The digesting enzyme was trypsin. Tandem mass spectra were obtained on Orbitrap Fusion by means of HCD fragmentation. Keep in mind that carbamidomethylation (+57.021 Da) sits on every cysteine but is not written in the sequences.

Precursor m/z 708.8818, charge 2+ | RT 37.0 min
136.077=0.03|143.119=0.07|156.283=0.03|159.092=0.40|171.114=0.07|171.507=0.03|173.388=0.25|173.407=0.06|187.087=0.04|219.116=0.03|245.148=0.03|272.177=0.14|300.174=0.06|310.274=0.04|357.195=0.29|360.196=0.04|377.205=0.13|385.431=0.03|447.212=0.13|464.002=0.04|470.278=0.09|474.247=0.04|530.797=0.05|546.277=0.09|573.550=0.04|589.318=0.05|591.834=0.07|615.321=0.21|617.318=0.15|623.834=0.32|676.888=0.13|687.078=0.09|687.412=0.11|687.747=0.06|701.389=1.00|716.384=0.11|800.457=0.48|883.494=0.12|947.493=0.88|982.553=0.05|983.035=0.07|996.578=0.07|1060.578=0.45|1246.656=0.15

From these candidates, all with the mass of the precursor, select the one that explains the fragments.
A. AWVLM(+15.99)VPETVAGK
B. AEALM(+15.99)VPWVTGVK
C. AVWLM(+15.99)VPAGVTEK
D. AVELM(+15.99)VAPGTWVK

AVWLM(+15.99)VPAGVTEK, option C. Matched fragment ions of the b and y series: 10 for A, 0 for B, 14 for C and 3 for D.

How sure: confident, 99%
What each peak is: 143.12 a2, 159.09 immonium W, 171.11 b2, 272.18 int WL-28, 300.17 int WL, 357.20 b3, 360.20 int LM(+15.99)V, 377.21 y3, 447.21 int WLM(+15.99), 470.28 b4, 474.25 y9^2, 530.80 y10^2, 546.28 int VWLM(+15.99), 589.32 a5, 591.83 y11-64^2, 615.32 y11-17^2, 617.32 b5, 623.83 y11^2, 676.89 parent-64^2, 701.39 y7, 716.38 b6, 800.46 y8, 883.49 y9-64, 947.49 y9, 996.58 y10-64, 1060.58 y10, 1246.66 y11